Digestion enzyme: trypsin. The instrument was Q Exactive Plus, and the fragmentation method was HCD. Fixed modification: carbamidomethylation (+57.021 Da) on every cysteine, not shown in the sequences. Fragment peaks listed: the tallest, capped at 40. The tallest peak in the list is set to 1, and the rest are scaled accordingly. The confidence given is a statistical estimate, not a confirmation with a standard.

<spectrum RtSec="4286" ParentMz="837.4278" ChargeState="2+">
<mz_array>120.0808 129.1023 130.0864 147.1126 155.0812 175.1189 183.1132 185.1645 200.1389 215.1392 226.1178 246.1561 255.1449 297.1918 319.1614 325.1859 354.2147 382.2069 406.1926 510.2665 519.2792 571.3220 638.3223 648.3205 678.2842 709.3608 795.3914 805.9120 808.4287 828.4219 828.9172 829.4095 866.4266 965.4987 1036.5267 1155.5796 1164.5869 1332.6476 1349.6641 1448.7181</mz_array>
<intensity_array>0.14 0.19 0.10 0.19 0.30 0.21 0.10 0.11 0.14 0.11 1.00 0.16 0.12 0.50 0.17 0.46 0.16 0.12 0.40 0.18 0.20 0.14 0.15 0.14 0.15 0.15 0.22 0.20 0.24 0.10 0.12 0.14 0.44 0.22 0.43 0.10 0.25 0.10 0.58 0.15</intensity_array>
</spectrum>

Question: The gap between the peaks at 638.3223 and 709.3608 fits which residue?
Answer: With a residue mass of 71.0371, alanine (A) matches the gap of 71.0385.

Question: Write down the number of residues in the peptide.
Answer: 17 amino acid residues.

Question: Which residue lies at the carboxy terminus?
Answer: Residue: lysine (K).

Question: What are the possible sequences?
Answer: PGAVGQQAVAFEISGDK (0.99)

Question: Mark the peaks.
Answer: {"120.08": "immonium F", "129.10": "y1-H2O", "130.09": "y1-NH3", "147.11": "y1", "155.08": "b2", "226.12": "b3", "297.19": "a4", "319.16": "y3", "325.19": "b4", "354.21": "a5", "382.21": "b5", "406.19": "y4", "510.27": "b6", "519.28": "y5", "638.32": "b7", "648.32": "y6", "709.36": "b8", "795.39": "y7", "808.43": "b9", "828.42": "prec-H2O(2+)", "828.92": "prec-NH3(2+)", "866.43": "y8", "965.50": "y9", "1036.53": "y10", "1155.58": "b12", "1164.59": "y11", "1332.65": "y13-NH3", "1349.66": "y13", "1448.72": "y14"}